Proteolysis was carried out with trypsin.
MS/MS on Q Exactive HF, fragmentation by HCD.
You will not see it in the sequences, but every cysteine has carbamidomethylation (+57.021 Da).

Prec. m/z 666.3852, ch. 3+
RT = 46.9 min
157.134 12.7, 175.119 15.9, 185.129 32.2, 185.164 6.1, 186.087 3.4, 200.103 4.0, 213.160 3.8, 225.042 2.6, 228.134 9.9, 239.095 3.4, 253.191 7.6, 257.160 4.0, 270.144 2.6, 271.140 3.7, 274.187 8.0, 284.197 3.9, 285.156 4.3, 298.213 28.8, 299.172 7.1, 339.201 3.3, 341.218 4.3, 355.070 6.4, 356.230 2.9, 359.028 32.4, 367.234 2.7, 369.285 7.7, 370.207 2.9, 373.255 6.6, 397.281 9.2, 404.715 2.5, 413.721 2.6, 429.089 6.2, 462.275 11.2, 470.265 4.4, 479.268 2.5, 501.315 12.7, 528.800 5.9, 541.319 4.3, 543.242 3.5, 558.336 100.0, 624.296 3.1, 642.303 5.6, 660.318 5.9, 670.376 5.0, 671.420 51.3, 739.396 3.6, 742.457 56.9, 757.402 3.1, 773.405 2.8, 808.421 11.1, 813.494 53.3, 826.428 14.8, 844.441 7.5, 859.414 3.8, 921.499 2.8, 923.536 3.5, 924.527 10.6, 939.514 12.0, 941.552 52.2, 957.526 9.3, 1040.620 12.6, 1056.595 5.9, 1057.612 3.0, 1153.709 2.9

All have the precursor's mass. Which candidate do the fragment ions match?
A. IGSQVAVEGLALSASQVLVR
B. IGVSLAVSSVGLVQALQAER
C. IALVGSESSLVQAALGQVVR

Option C.

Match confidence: 0.99
Peak labels:
558.336: y5
742.457: y7
813.494: y8
941.552: y9
671.420: y6
185.129: b2
298.213: b3
175.119: y1
826.428: b9-H2O
157.134: a2
501.315: y4
1040.620: y10
939.514: b10-H2O
924.527: y9-NH3
228.134: internal-VQ
957.526: b10
397.281: b4
274.187: y2
369.285: a4
844.441: b9
299.172: internal-VQA
373.255: y3
185.164: internal-LV-CO
1056.595: b11
670.376: b7
285.156: internal-GQV
341.218: internal-LVQ
257.160: y2-NH3
200.103: internal-QA
284.197: internal-ALV
213.160: internal-LV
271.140: internal-QAA
739.396: b8-H2O
186.087: internal-GQ
757.402: b8
1153.709: y11
370.207: internal-VQAA
356.230: y3-NH3